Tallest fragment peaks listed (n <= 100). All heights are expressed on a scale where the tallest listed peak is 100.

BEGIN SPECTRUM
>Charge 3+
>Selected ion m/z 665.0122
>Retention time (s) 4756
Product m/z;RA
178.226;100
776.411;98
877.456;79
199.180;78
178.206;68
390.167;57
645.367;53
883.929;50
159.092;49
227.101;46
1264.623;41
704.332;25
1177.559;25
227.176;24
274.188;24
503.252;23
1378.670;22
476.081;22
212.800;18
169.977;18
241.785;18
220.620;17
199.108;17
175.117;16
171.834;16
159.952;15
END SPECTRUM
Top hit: ILPEYLSNWTMEK[+114.0429]VR [near certain]
Chemical formula: C90H141N23O26S
Monoisotopic mass: 1992.0139 Da
Explained intensity: 67%
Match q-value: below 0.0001
Organism: Homo sapiens
Neutral mass: 1992.015 Da
Peak identities:
mz,ion
175.117,y1
274.188,y2
645.367,y4
776.411,y5
877.456,y6
1177.559,y8
1264.623,y9
883.929,y13 2+
227.176,b2
199.180,a2
199.108,internal-PE-CO
227.101,internal-PE
390.167,internal-PEY
503.252,internal-LPEY
159.092,imm. W

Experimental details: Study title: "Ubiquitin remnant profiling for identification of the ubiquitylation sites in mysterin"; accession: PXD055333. Sample from Homo sapiens. Conditions of this sample: strain: HEK293T; material: cells; genotype: mysterin RING finger mutant (H4014N) overexpression; extract: K-ε-GG ubiquitin remnant peptide enrichment. Digestion was done with trypsin. The instrument was Orbitrap Fusion Lumos, and the fragmentation method was HCD.